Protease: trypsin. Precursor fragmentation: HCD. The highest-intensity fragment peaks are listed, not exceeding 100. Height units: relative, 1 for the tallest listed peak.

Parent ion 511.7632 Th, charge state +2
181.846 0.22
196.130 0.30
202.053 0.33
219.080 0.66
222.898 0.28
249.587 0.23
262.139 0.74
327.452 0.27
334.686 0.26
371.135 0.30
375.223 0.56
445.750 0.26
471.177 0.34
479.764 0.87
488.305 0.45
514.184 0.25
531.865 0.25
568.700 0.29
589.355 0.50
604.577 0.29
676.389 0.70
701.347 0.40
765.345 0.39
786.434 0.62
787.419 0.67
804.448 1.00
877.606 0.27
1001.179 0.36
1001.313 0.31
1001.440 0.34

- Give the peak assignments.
  y2 (262.139), y3 (375.223), y4 (488.305), y5 (589.355), y6 (676.389), y7 (804.448), b2 (219.080), y7-H2O (786.434), y7-NH3 (787.419), p-CH4SO++ (479.764)

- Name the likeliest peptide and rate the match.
  AM(ox)QSTLLDK (confidence 0.99)

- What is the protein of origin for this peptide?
  Argininosuccinate lyase (argH, Q8KDJ5), residues 141 to 149.